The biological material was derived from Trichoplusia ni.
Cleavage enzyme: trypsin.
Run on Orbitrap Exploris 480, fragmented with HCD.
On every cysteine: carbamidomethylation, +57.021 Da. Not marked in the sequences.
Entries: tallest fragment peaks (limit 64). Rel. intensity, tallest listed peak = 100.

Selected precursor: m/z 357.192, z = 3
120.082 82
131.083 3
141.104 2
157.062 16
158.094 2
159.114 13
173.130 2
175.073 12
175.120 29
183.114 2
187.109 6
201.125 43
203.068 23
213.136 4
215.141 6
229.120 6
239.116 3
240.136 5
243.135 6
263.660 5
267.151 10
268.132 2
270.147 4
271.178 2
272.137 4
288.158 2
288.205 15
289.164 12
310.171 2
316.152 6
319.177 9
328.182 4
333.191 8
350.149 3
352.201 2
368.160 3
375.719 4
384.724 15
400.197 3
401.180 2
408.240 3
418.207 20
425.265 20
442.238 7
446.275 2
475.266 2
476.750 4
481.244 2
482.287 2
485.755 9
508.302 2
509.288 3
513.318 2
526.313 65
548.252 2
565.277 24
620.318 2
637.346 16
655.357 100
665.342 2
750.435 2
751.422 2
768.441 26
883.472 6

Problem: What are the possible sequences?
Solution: VSDIETHIR (high)

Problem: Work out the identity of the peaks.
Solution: y1-17 = 158.094 | a2 = 159.114 | int. SD-28 = 175.073 | y1 = 175.120 | b2 = 187.109 | int. DI-28 = 201.125 | int. SD = 203.068 | y3(2+) = 213.136 | int. IE-28 = 215.141 | int. DI = 229.120 | int. TH = 239.116 | int. IE = 243.135 | y4(2+) = 263.660 | y2-17 = 271.178 | y2 = 288.205 | int. SDI = 316.152 | y5-18(2+) = 319.177 | y5(2+) = 328.182 | int. ETH-18 = 350.149 | int. THI = 352.201 | int. ETH = 368.160 | y6-18(2+) = 375.719 | y6(2+) = 384.724 | y3-17 = 408.240 | y3 = 425.265 | y7(2+) = 442.238 | y8-18(2+) = 476.750 | int. IETH = 481.244 | y8(2+) = 485.755 | y4-18 = 508.302 | y4-17 = 509.288 | y4 = 526.313 | y5-18 = 637.346 | y5 = 655.357 | y6-18 = 750.435 | y6-17 = 751.422 | y6 = 768.441 | y7 = 883.472

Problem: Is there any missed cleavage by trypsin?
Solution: Zero missed sites.